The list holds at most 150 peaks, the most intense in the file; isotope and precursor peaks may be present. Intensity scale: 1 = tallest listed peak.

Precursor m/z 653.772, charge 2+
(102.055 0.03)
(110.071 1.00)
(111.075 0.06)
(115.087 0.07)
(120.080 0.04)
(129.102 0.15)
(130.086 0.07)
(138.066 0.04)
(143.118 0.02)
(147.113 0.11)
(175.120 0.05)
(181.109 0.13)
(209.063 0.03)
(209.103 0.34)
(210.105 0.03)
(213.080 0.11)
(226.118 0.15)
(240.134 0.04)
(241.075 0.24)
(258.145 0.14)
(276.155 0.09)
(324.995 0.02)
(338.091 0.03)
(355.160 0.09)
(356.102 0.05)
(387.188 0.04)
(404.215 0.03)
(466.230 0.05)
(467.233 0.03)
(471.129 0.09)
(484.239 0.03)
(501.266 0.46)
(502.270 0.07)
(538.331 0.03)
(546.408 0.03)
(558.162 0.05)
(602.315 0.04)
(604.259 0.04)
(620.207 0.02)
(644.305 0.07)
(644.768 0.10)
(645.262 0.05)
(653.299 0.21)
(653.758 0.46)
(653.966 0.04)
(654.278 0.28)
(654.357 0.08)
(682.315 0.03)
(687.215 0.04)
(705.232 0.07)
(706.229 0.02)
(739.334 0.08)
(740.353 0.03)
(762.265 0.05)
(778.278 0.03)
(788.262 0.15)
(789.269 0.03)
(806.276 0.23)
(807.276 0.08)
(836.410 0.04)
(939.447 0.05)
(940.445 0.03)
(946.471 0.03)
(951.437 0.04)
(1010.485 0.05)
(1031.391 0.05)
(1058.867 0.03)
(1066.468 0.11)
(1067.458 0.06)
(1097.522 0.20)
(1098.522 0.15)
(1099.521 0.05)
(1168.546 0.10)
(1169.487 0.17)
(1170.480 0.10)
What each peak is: 102.055: imm E; 110.071: imm H; 111.075: imm H iso1; 120.080: imm F; 129.102: y1-H2O; 130.086: y1-NH3; 147.113: y1; 213.080: a2; 226.118: int PQ; 241.075: b2; 258.145: y2-H2O; 276.155: y2; 338.091: b3-H2O; 355.160: int PQE; 356.102: b3; 387.188: y3-NH3; 404.215: y3; 471.129: b4; 484.239: y4-NH3; 501.266: y4; 502.270: y4 iso1; 558.162: b5; 602.315: y5; 644.768: precursor-H2O++; 645.262: precursor-NH3++; 687.215: b6-H2O; 705.232: b6; 706.229: b6 iso1; 778.278: a7; 788.262: b7-H2O; 789.269: b7-H2O iso1; 806.276: b7; 807.276: b7 iso1; 836.410: y7; 951.437: y8; 1031.391: b9; 1066.468: y9; 1169.487: y10
ID: HCDDSFTPQEK
How sure: 99%
Mods: none; Bonds covered: 10 of 10; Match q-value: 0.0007; Order taken from the database: none

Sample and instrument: Species listed for the study: Homo sapiens and Mus musculus. Proteolysis was carried out with trypsin. The instrument was Q Exactive.